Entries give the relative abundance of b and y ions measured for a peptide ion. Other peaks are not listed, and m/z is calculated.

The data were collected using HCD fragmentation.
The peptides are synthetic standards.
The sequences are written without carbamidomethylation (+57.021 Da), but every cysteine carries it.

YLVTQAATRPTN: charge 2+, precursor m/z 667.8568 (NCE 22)
133.061 [44] [y1]
277.155 [853] [b2]
331.161 [750] [y3]
376.223 [382] [b3]
429.725 [74] [y8^2]
477.271 [191] [b4]
480.249 [177] [y9^2]
487.262 [323] [y4]
502.780 [88] [b9^2]
529.783 [265] [y10^2]
551.306 [29] [b10^2]
586.325 [29] [y11^2]
588.310 [427] [y5]
601.830 [147] [b11^2]
605.329 [221] [b5]
659.347 [1000] [y6]
676.366 [221] [b6]
730.384 [662] [y7]
747.404 [118] [b7]
848.451 [88] [b8]
858.443 [323] [y8]
959.490 [691] [y9]
1004.552 [588] [b9]
1058.559 [338] [y10]
1202.653 [29] [b11]

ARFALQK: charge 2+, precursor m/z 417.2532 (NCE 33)
147.113 [530] [y1]
228.146 [90] [b2]
230.150 [20] [y4^2]
275.171 [40] [y2]
280.171 [30] [b5^2]
375.214 [70] [b3]
446.251 [610] [b4]
559.335 [1000] [b5]
606.361 [40] [y5]
687.394 [400] [b6]

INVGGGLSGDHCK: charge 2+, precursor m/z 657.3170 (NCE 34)
147.113 [210] [y1]
228.134 [1000] [b2]
307.143 [40] [y2]
444.202 [370] [y3]
494.219 [120] [y10^2]
543.753 [150] [y11^2]
584.264 [40] [b12^2]
600.775 [50] [y12^2]
616.251 [170] [y5]
703.283 [250] [y6]
873.388 [60] [y8]
930.410 [240] [y9]
987.431 [820] [y10]
1086.500 [280] [y11]
1200.543 [60] [y12]

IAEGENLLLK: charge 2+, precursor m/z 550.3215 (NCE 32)
147.113 [390] [y1]
185.128 [820] [b2]
260.197 [340] [y2]
314.171 [70] [b3]
371.193 [90] [b4]
373.281 [280] [y3]
486.365 [90] [y4]
493.779 [20] [y9^2]
600.408 [160] [y5]
614.278 [110] [b6]
727.362 [120] [b7]
729.451 [70] [y6]
786.472 [660] [y7]
840.446 [40] [b8]
915.515 [1000] [y8]
986.552 [880] [y9]

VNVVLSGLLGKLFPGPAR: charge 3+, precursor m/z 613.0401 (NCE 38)
175.119 [100] [y1]
214.119 [1000] [b2]
249.145 [50] [y5^2]
313.187 [370] [b3]
400.230 [80] [y4]
443.269 [40] [y8^2]
471.780 [50] [y9^2]
497.283 [700] [y5]
525.340 [20] [b5]
528.322 [80] [y10^2]
613.374 [180] [y12^2]
644.352 [400] [y6]
656.890 [180] [y13^2]
713.432 [190] [y14^2]
757.436 [420] [y7]
762.967 [110] [y15^2]
812.501 [20] [y16^2]
869.522 [20] [y17^2]
885.531 [140] [y8]
942.552 [720] [y9]
1055.636 [300] [y10]
1168.720 [40] [y11]
1225.742 [100] [y12]
1312.774 [170] [y13]
1425.858 [40] [y14]

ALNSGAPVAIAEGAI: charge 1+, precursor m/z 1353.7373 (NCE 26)
299.171 [20] [b3]
389.203 [10] [y4]
443.225 [40] [b5]
460.240 [30] [y5]
514.262 [270] [b6]
573.324 [40] [y6]
611.315 [30] [b7]
644.361 [60] [y7]
710.383 [370] [b8]
781.420 [470] [b9]
840.483 [1000] [y9]
894.504 [630] [b10]
911.520 [70] [y10]
965.541 [290] [b11]
968.541 [50] [y11]
1055.573 [60] [y12]
1094.584 [260] [b12]
1151.605 [150] [b13]
1169.616 [60] [y13]
1222.643 [270] [b14]

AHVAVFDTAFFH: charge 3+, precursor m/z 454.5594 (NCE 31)
156.077 [1000] [y1]
209.103 [440] [b2]
303.145 [490] [y2]
308.172 [470] [b3]
311.653 [20] [y5^2]
379.209 [720] [b4]
450.214 [360] [y3]
478.277 [740] [b5]
521.251 [270] [y4]
622.298 [140] [y5]
625.346 [130] [b6]
737.325 [100] [y6]
740.373 [110] [b7]
841.420 [10] [b8]

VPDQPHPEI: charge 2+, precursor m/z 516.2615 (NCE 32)
132.102 [70] [y1]
197.128 [60] [b2]
358.197 [500] [y3]
440.214 [60] [b4]
450.714 [40] [b8^2]
466.727 [1000] [y8^2]
495.256 [70] [y4]
592.309 [260] [y5]
674.326 [110] [b6]
720.367 [90] [y6]
835.394 [340] [y7]
932.447 [380] [y8]

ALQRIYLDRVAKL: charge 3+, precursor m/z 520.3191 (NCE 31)
132.102 [469] [y1]
185.128 [94] [b2]
260.197 [62] [y2]
293.705 [62] [y5^2]
469.288 [62] [b4]
565.327 [94] [b9^2]
582.372 [62] [b5]
614.862 [62] [b10^2]
623.885 [62] [y10^2]
650.380 [281] [b11^2]
687.914 [344] [y11^2]
701.430 [94] [y6]
714.428 [1000] [b12^2]
744.456 [94] [y12^2]
745.436 [94] [b6]
814.515 [62] [y7]
973.547 [62] [b8]

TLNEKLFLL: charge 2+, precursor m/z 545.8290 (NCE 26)
132.102 [290] [y1]
215.139 [410] [b2]
245.186 [170] [y2]
423.740 [50] [b7^2]
438.763 [40] [y7^2]
458.225 [30] [b4]
480.282 [80] [b8^2]
495.305 [40] [y8^2]
633.433 [40] [y5]
699.404 [90] [b6]
762.476 [90] [y6]
846.472 [480] [b7]
876.519 [1000] [y7]
959.556 [390] [b8]